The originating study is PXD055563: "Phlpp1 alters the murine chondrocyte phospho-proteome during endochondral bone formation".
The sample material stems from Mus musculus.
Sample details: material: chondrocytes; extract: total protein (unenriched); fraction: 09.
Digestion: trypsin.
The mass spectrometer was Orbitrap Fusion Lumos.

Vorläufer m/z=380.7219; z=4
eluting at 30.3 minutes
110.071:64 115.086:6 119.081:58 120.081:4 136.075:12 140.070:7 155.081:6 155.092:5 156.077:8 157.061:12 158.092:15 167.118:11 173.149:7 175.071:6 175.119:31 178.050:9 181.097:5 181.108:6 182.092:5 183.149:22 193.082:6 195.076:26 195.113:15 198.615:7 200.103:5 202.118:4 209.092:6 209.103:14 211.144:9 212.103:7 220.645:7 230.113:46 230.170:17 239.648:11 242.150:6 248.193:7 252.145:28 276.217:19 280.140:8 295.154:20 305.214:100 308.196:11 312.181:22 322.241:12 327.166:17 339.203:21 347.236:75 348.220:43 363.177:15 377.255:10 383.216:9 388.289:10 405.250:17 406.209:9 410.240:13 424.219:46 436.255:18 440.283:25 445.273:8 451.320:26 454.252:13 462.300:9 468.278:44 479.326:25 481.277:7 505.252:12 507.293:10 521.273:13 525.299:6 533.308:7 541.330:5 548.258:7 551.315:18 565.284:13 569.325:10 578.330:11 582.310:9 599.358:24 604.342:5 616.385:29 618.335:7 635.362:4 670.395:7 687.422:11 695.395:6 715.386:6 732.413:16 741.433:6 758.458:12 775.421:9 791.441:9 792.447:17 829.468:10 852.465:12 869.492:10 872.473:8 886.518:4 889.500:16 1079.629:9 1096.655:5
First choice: (tmtpro)-TQPPPLQAAHR
Conf.: 0.99
Modified residues: a TMTpro tag on the N-terminus; Elemental formula: C61[13C]7H111N19[15N]2O18; Theoretical neutral mass: 1518.8592 Da; Explained intensity: 23%; Bonds covered: 8 of 10; Precursor neutral mass: 1518.858 Da; Order not fixed by the main ion series: T1-P3
Identified fragments:
110.07	Imm-H
158.09	y1-NH3
175.12	y1
295.15	y2-NH3
305.21	tag ion
312.18	y2
383.22	y3
454.25	y4
507.29	prec+++
565.28	y5-NH3
582.31	y5
695.40	y6
775.42	y7-NH3
792.45	y7
872.47	y8-NH3
889.50	y8